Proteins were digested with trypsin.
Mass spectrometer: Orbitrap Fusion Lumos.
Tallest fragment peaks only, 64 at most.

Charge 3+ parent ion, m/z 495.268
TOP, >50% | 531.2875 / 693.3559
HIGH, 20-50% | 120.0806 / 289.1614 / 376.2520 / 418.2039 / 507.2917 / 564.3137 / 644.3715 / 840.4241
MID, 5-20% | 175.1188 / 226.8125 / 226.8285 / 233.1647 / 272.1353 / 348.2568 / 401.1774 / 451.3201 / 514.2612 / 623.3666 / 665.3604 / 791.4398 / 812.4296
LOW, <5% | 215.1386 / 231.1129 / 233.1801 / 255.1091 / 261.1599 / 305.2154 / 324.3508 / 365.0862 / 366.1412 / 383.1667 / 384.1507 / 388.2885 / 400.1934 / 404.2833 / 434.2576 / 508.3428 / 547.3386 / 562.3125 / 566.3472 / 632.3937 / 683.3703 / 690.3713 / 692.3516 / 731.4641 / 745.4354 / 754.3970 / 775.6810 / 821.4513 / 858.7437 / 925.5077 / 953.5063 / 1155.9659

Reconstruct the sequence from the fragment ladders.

The 3+ precursor at m/z 495.268 corresponds to a neutral mass of 1482.782 Da.

y ladder (C-terminus first), start = water + proton (19.018):
y1 175.1188: +156.1010 = R
y2 289.1614: +114.0426 = N
y3 418.2039: +129.0425 = E
y4 531.2875: +113.0836 = L/I
y5 644.3715: +113.0840 = L/I
y6 791.4398: +147.0683 = F
Difference between MH+ and the last y ion: 692.35 = a gap, left open

For the b series, read from the N-terminus and start from a proton (1.007):
b1 376.2520: +375.2447 = A with the terminal +304.21
b2 507.2917: +131.0397 = M
b3 564.3137: +57.0220 = G
b4 693.3559: +129.0422 = E
b5 840.4241: +147.0682 = F
b6 953.5063: +113.0822 = L/I

The matched peptide is (tmtpro)-AMGEFIIENR, calculated mass 1482.783 Da. Telling L from I takes more than these masses.

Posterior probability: 99%
Marked peaks:
| m/z | ion |
|---|---|
| 531.2875 | y4 |
| 693.3559 | b4 |
| 120.0806 | immonium F |
| 644.3715 | y5 |
| 418.2039 | y3 |
| 840.4241 | b5 |
| 289.1614 | y2 |
| 376.2520 | b1 |
| 564.3137 | b3 |
| 507.2917 | b2 |
| 665.3604 | a4 |
| 791.4398 | y6 |
| 812.4296 | a5 |
| 272.1353 | y2-NH3 |
| 233.1647 | internal FI-CO |
| 175.1188 | y1 |
| 514.2612 | y4-NH3 |
| 401.1774 | y3-NH3 |
| 348.2568 | a1 |
| 305.2154 | whole tag |
| 953.5063 | b6 |
| 400.1934 | y3-H2O |
| 261.1599 | internal FI |
| 925.5077 | a6 |